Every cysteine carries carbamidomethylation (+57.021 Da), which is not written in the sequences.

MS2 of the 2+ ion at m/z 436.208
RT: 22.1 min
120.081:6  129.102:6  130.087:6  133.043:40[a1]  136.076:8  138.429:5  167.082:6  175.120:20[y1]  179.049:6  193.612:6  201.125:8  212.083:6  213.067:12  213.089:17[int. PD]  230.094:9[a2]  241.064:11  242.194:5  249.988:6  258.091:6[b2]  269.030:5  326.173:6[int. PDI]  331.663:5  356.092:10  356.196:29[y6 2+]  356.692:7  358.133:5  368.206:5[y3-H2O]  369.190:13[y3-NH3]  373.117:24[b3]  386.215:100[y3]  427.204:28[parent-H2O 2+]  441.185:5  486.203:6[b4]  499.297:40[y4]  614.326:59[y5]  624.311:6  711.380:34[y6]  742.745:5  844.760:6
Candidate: CPDIPNR
How sure: 99%
Elemental formula: C35H58N12O12S
Monoisotopic mass: 870.4018 Da
Share of listed intensity explained: 74%
Protein's organism: Aspergillus oryzae

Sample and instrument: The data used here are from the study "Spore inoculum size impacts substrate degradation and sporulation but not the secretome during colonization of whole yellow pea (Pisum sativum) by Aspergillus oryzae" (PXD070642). The study covers Lathyrus oleraceus and Aspergillus oryzae RIB40. Conditions of this sample: material: aqueous extract of colonized pea; time: 7 days; medium: whole yellow pea (solid-state fermentation). Cleaved with trypsin. Instrument: Orbitrap Exploris 480.